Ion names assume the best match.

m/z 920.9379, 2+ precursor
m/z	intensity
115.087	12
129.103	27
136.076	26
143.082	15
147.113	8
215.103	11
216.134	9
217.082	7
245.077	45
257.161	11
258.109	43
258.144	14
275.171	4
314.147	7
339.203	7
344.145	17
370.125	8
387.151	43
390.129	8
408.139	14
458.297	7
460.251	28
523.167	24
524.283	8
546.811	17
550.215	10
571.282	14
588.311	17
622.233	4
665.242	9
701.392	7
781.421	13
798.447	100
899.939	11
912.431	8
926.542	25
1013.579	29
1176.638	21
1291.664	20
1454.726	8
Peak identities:
147.113  y1
275.171  y2
460.251  y4
588.311  y5
701.392  y6
798.447  y7
926.542  y8
1013.579  y9
1176.638  y10
1291.664  y11
1454.726  y12
143.082  b1
258.109  b2
387.151  b3
550.215  b4
665.242  b5
129.103  y1-H2O
257.161  y2-H2O
258.144  y2-NH3
571.282  y5-NH3
781.421  y7-NH3
115.087  a1
912.431  precursor-NH3++
216.134  int(SK)
217.082  int(DE-CO)
245.077  int(DE)
314.147  int(QGQ)
339.203  int(PIQ)
390.129  int(DEY-H2O)
408.139  int(DEY)
523.167  int(DEYD)
524.283  int(PIQGQ)
136.076  immonium Y
Peptide matches:
1. [Carbamyl]-VDEYDYSKPIQGQQK (highly likely)
Elemental formula: C80H121N21O29; Monoisotopic mass: 1839.8639 Da; Precursor error: -1.4 ppm; Protein: Succinate dehydrogenase [ubiquinone] flavoprotein subunit, mitochondrial (Sdha, Q8K2B3); Protein positions: 601-615; Species: Mus musculus; Observed mass: 1839.861 Da; Order not fixed by the main ion series: G12-Q13

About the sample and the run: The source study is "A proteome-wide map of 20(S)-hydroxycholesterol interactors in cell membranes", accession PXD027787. Sample: Mus musculus. Conditions of this sample: strain: NIH3T3; material: cell lysate; extract: biotinylated 20(S)-hydroxycholesterol probe pulldown. Digestion: trypsin. Spectra were acquired by HCD fragmentation.